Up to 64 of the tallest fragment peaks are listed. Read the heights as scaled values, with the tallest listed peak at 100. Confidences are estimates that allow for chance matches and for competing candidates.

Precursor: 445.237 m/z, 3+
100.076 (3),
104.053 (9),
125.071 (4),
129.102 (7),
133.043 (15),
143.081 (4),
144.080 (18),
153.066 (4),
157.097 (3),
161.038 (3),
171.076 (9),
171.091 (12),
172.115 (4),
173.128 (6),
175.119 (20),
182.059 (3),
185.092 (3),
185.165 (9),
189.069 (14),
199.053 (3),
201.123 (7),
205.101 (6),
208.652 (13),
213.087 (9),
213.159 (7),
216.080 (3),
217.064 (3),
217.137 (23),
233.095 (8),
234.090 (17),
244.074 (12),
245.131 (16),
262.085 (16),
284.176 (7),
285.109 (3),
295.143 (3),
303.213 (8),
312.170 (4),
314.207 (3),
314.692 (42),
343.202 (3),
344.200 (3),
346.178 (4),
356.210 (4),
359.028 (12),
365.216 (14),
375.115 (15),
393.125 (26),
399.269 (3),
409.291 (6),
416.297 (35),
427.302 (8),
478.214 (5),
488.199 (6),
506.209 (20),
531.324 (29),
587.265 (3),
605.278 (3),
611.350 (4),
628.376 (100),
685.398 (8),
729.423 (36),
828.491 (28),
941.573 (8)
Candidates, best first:
1) C[Carbamidomethyl]TMLVTPDLKR (99%)
PTMs: carbamidomethylation on C1
Chemical formula: C56H100N16O17S2
Intensity explained: 80%
Backbone bonds with an ion: 9 of 10
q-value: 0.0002
Protein match: Myomesin-2 (MYOM2, P54296)
Organism: Homo sapiens
Precursor neutral mass: 1332.689 Da
Marked peaks:
100.076 (3) unknown,
104.053 (9) imm M,
125.071 (4) unknown,
129.102 (7) unknown,
133.043 (15) a1,
143.081 (4) unknown,
144.080 (18) unknown,
153.066 (4) unknown,
157.097 (3) unknown,
161.038 (3) unknown,
171.076 (9) unknown,
171.091 (12) unknown,
172.115 (4) unknown,
173.128 (6) int(VT-28),
175.119 (20) y1,
182.059 (3) unknown,
185.092 (3) int(PD-28),
185.165 (9) int(LV-28),
189.069 (14) unknown,
199.053 (3) unknown,
201.123 (7) int(VT),
205.101 (6) int(TM-28),
208.652 (13) y3^2,
213.087 (9) int(PD),
213.159 (7) int(LV),
216.080 (3) unknown,
217.064 (3) unknown,
217.137 (23) int(ML-28),
233.095 (8) int(TM),
234.090 (17) a2,
244.074 (12) b2-18,
245.131 (16) int(ML),
262.085 (16) b2,
284.176 (7) unknown,
285.109 (3) unknown,
295.143 (3) unknown,
303.213 (8) y2,
312.170 (4) unknown,
314.207 (3) int(LVT),
314.692 (42) y5^2,
343.202 (3) unknown,
344.200 (3) int(MLV),
346.178 (4) int(TML),
356.210 (4) y6-18^2,
359.028 (12) unknown,
365.216 (14) y6^2,
375.115 (15) b3-18,
393.125 (26) b3,
399.269 (3) y3-17,
409.291 (6) unknown,
416.297 (35) y3,
427.302 (8) unknown,
478.214 (5) a4,
488.199 (6) b4-18,
506.209 (20) b4,
531.324 (29) y4,
587.265 (3) b5-18,
605.278 (3) b5,
611.350 (4) y5-17,
628.376 (100) y5,
685.398 (8) unknown,
729.423 (36) y6,
828.491 (28) y7,
941.573 (8) y8

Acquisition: Sample species: Homo sapiens. Sample conditions: material: right atrium biopsy; clinical group: mitral valve regurgitation; fraction: 8. Proteolysis was carried out with trypsin. Note that the data were acquired on Q Exactive with HCD fragmentation.